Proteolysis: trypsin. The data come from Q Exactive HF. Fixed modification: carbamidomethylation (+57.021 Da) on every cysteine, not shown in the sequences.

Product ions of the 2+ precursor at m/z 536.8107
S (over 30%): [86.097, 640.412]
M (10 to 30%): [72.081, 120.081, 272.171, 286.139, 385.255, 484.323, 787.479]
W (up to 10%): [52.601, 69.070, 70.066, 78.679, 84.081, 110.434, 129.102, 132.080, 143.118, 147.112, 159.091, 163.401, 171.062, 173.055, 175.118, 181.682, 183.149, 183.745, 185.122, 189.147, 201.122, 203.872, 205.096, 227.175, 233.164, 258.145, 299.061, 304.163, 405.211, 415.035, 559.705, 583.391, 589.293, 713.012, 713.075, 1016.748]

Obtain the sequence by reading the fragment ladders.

Neutral mass 1071.607 Da (precursor m/z 536.8107, 2+).

y ions in order from the C-terminus, measured from water plus a proton (19.018):
y1 175.118: +156.100 = R
y2 272.171: +97.053 = P
y3 385.255: +113.084 = L/I
y4 484.323: +99.068 = V
y5 583.391: +99.068 = V
y6 640.412: +57.021 = G
y7 787.479: +147.067 = F
Subtract the last y ion from the whole peptide (MH+): 285.14 = a mass that would fit E + R, or V + W

b ladder from the N-terminus, baseline proton = 1.007:
b2 173.055: +172.048 = a mass that would fit D + G
b3 286.139: +113.084 = L/I
b? 589.293: +303.154 = a mass that would fit F + R, or M(+15.99) + R

So far the sequence reads {172.048}LFGVVLPR, with masses in place of the unread parts. L is written for L/I.

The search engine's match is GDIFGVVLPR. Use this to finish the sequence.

Gap 172.048 -> GD (172.048)
The peptide's calculated mass is 1071.608 Da.

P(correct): 99%
Explained peaks: imm. P 70.066, imm. V 72.081, imm. L/I 86.097, imm. F 120.081, b2 173.055, y1 175.118, FG internal 205.096, a3 258.145, y2 272.171, b3 286.139, FGV internal 304.163, y3 385.255, y4 484.323, y5 583.391, b6 589.293, y6 640.412, y7 787.479